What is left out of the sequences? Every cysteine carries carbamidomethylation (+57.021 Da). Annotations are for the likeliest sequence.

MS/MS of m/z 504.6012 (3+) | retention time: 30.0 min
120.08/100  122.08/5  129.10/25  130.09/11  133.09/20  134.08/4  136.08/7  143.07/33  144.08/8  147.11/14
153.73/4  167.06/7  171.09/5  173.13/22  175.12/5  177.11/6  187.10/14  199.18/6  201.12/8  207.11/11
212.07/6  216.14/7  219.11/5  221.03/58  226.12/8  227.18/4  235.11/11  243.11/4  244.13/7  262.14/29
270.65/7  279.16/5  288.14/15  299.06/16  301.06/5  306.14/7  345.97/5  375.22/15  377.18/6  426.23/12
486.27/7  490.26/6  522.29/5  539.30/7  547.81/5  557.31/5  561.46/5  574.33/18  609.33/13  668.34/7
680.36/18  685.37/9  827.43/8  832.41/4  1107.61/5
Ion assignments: 147.11 = y1, 262.14 = y2, 375.22 = y3, 522.29 = y4, 609.33 = y5, 680.36 = y6, 827.43 = y7, 216.14 = b2, 557.31 = b5, 279.16 = b5^2, 685.37 = b6, 129.10 = y1-18, 130.09 = y1-17, 244.13 = y2-18, 426.23 = b4-17, 539.30 = b5-18, 270.65 = b5-17^2, 668.34 = b6-17, 173.13 = internal SL-28, 201.12 = internal SL, 207.11 = internal SF-28, 219.11 = internal FA, 235.11 = internal SF, 243.11 = internal NQ, 288.14 = internal FAS-18, 306.14 = internal FAS, 120.08 = F immonium
Candidate sequences:
1) KSLNNQFASFIDK | 99%
Modifications: none | Molecular formula: C68H106N18O21 | Error: +2.5 ppm | Intensity explained: 58% | Precursor neutral mass: 1510.782 Da

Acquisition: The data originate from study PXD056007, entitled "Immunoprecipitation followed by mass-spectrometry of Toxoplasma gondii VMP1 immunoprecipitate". Species: Toxoplasma gondii RH. Recorded for this sample: strain: RH TIR1; material: tachyzoites grown in human foreskin fibroblasts; genotype: parental (RHTIR1); treatment: no auxin (IAA); time: 48 h post-infection; extract: anti-HA immunoprecipitate. Proteins were proteolysed with trypsin. Instrument: Q Exactive HF; fragmentation: HCD.